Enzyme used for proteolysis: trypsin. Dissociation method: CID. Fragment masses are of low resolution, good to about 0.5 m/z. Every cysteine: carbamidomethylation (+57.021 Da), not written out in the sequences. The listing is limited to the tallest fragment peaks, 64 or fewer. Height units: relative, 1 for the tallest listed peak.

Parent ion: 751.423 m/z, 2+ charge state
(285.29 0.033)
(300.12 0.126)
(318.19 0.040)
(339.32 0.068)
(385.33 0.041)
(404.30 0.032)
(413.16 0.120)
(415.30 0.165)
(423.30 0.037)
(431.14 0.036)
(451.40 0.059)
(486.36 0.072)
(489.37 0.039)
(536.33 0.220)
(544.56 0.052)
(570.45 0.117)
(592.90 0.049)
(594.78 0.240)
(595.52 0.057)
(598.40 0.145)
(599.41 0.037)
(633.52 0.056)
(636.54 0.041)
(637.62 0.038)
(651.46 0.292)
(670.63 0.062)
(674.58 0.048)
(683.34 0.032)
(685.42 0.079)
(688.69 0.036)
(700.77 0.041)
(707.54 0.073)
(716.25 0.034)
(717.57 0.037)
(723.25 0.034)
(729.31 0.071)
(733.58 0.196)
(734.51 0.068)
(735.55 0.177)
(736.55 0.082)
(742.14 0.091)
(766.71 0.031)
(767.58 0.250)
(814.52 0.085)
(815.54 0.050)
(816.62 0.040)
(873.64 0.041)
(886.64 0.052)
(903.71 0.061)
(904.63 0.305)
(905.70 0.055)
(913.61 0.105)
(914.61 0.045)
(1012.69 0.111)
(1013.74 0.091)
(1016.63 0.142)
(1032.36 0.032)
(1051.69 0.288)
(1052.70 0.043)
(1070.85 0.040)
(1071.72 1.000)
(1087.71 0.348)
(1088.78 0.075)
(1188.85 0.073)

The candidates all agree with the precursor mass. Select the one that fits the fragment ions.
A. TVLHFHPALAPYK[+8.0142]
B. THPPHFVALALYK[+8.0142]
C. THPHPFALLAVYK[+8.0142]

It's A: TVLHFHPALAPYK[+8.0142].

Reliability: 0.99
Assigned peaks:
m/z 318.19: y2
m/z 415.30: y3
m/z 486.36: y4
m/z 599.41: y5
m/z 670.63: y6
m/z 767.58: y7
m/z 904.63: y8
m/z 1051.69: y9
m/z 1188.85: y10
m/z 594.78: y10++
m/z 651.46: y11++
m/z 451.40: b4
m/z 598.40: b5
m/z 735.55: b6
m/z 903.71: b8
m/z 1016.63: b9
m/z 1087.71: b10
m/z 717.57: b6-H2O
m/z 814.52: b7-H2O
m/z 423.30: a4
m/z 570.45: a5
m/z 707.54: a6
m/z 736.55: b6 M+1
m/z 815.54: b7-H2O M+1
m/z 905.70: y8 M+1
m/z 1052.70: y9 M+1
m/z 1088.78: b10 M+1